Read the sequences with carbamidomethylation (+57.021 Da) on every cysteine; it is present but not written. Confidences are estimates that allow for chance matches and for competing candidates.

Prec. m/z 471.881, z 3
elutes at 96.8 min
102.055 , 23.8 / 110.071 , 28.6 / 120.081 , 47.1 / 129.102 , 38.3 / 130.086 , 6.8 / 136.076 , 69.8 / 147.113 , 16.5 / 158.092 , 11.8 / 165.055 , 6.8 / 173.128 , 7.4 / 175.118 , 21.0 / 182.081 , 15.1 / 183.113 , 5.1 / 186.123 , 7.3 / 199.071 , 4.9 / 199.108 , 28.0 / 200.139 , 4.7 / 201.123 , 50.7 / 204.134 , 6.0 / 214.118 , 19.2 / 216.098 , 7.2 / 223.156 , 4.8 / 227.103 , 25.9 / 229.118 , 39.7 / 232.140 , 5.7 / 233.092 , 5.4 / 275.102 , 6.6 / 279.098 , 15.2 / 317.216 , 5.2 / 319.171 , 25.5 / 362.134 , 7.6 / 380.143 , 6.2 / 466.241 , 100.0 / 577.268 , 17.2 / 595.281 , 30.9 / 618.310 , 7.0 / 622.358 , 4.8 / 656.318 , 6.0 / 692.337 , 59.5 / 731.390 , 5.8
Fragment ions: 175.12 is y1 +R; 232.14 is y2 +G; 319.17 is y3 +S; 466.24 is y4 +F; 595.28 is y5 +E; 692.34 is y6 +P; 229.12 is b2 +VE; 158.09 is y1-NH3; 577.27 is y5-H2O; 201.12 is a2; 199.11 is internal-PE-CO; 216.10 is internal-TN; 227.10 is internal-PE; 279.10 is internal-YD; 362.13 is internal-YDT-H2O; 380.14 is internal-YDT; 102.06 is E immonium; 120.08 is F immonium; 136.08 is Y immonium
Best hit: VEYDTNPEFSGR
ID confidence: 0.99
Lower-ranked matches: nothing close
Elemental formula: C61H88N16O23
Monoisotopic mass: 1412.6208 Da
Explained intensity: 74%
Observed mass: 1412.621 Da
Stretches of unproven order: V1-E2, Y3-N6

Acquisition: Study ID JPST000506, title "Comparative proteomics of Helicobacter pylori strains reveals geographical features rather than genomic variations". The sample: organism: Helicobacter pylori. Protease: trypsin.